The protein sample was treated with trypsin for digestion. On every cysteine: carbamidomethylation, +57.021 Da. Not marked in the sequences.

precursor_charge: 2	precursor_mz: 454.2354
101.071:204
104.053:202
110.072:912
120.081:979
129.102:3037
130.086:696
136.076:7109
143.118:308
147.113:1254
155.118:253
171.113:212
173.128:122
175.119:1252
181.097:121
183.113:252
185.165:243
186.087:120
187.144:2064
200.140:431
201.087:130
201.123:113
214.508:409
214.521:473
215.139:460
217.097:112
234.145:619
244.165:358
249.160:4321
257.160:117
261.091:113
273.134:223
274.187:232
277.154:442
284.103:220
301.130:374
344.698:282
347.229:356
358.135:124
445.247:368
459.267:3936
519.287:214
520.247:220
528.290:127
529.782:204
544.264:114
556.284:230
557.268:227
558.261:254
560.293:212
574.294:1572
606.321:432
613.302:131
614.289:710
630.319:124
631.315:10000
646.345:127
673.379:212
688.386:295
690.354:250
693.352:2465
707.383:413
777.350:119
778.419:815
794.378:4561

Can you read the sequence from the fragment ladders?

Neutral precursor mass: 906.456 Da, from m/z 454.2354 at charge 2+.

The y-ion series, read from the C-terminus, with a start of 19.018 (water plus a proton):
y1 175.119: +156.101 = R
y2 274.187: +99.068 = V
y4 459.267: +185.080 = a gap that fits A + N, or G + Q (order open)
y5 574.294: +115.027 = a mass that would fit D
y6 631.315: +57.021 = G
y7 794.378: +163.063 = Y
Subtracting the last y ion from MH+: 113.09 = L/I

The steps fix LYG(115.027 Da)(185.080 Da)VR, where a mass stands for residues that they leave open. Read L as L or I.

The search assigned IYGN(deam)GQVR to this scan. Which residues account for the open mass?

115.027 = N(deam) (calculated 115.027)
185.080 = GQ (calculated 185.080)
Total: 906.456 Da calculated, 906.456 Da from the precursor.

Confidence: very strong
Peak identities: {"y1": 175.119, "y2": 274.187, "y4": 459.267, "y5": 574.294, "y6": 631.315, "y7": 794.378, "b2": 277.154, "y2-NH3": 257.160, "y5-NH3": 557.268, "y6-NH3": 614.289, "y7-NH3": 777.350, "a2": 249.160, "int GQ": 186.087, "int GN(deam)GQ": 358.135, "imm(Q)": 101.071, "imm(Y)": 136.076}